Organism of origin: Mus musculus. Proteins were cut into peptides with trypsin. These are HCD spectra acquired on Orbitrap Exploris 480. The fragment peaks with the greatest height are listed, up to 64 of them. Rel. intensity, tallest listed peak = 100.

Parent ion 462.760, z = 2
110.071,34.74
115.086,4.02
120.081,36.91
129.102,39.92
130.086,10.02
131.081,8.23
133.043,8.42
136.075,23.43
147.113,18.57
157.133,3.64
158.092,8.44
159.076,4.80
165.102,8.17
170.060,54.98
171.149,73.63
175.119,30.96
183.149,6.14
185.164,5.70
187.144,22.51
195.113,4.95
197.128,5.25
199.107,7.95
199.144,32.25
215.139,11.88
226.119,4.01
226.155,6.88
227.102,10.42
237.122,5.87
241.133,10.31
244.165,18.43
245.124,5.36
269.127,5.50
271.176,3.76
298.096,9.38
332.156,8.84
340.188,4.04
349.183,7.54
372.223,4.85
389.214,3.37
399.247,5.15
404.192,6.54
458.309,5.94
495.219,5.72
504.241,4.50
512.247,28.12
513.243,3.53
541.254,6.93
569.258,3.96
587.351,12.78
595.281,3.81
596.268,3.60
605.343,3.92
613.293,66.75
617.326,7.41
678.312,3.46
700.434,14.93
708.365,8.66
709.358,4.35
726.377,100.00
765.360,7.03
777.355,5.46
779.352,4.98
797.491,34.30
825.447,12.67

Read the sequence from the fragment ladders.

Neutral precursor mass: 923.505 Da, from m/z 462.760 at charge 2+.

y ions in order from the C-terminus, measured from water plus a proton (19.018):
y1 175.119: +156.101 = R
y3 349.183: +174.064 = possibly S + S
y4 512.247: +163.064 = Y
y5 613.293: +101.046 = T
y6 726.377: +113.084 = L/I
y7 825.447: +99.070 = V
Between the last y ion and the whole peptide (MH+): 99.07 = V

What the steps support is VVLTY[gap 174.064]R; they leave the rest open. Any L could be I.

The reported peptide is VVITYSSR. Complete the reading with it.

174.064: SS, 174.064 by calculation
The whole peptide comes to 923.508 Da, against 923.505 measured.

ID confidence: 99%
Peak labels: 136.075 = imm Y; 158.092 = y1-NH3; 171.149 = a2; 175.119 = y1; 187.144 = internal IT-CO; 197.128 = internal IT-H2O; 199.144 = b2; 215.139 = internal IT; 245.124 = y2-NH3; 332.156 = y3-NH3; 349.183 = y3; 495.219 = y4-NH3; 512.247 = y4; 595.281 = y5-H2O; 596.268 = y5-NH3; 613.293 = y5; 708.365 = y6-H2O; 726.377 = y6; 825.447 = y7
Likely interfering peptide: FC(cam)LDNGAK [z=2] - 147.113 = y1; 389.214 = y4; 504.241 = y5; 617.326 = y6; 777.355 = y7